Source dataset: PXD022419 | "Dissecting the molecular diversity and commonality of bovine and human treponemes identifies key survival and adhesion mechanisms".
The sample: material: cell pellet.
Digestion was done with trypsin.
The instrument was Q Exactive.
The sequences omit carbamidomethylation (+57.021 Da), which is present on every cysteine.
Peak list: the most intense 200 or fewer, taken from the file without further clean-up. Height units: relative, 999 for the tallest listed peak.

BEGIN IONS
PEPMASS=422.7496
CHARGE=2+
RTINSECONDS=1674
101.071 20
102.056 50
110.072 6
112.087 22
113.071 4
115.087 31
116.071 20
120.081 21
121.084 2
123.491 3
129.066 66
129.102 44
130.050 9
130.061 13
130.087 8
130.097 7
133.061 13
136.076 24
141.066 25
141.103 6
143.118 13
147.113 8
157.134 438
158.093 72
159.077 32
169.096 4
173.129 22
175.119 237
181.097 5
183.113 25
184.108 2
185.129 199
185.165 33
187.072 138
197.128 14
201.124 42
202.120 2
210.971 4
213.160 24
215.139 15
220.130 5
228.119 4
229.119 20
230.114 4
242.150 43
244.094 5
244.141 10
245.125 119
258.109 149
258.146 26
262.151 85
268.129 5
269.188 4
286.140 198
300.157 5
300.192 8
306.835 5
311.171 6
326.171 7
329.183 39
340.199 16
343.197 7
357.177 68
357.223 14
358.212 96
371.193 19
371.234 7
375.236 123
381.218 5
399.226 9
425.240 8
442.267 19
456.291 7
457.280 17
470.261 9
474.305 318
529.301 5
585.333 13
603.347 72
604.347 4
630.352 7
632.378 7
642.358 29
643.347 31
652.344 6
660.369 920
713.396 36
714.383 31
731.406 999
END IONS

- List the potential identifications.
  IAGEVLSR - 0.99

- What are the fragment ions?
  731.406 -> y7, 660.369 -> y6, 157.134 -> a2, 474.305 -> y4, 175.119 -> y1, 185.129 -> b2, 286.140 -> internal-GEV, 258.109 -> internal-AGE, 187.072 -> internal-GE, 375.236 -> y3, 245.125 -> y2-NH3, 358.212 -> y3-NH3, 262.151 -> y2, 603.347 -> y5, 158.093 -> y1-NH3, 357.177 -> internal-AGEV, 129.066 -> internal-AG, 102.056 -> immonium E, 242.150 -> b3, 201.124 -> internal-LS, 713.396 -> y7-H2O, 185.165 -> internal-VL-CO, 159.077 -> internal-GE-CO, 714.383 -> y7-NH3, 643.347 -> y6-NH3, 642.358 -> y6-H2O, 183.113 -> internal-LS-H2O, 213.160 -> internal-VL, 112.087 -> immonium R-NH3, 173.129 -> internal-LS-CO, 101.071 -> internal-AG-CO, 229.119 -> internal-EV, 371.193 -> b4, 442.267 -> a5, 457.280 -> y4-NH3, 357.223 -> y3-H2O, 585.333 -> y5-H2O, 244.141 -> y2-H2O, 470.261 -> b5, 399.226 -> internal-GEVL, 300.192 -> internal-VLS, 343.197 -> a4, 456.291 -> y4-H2O, 268.129 -> internal-GEV-H2O, 604.347 -> y5 13C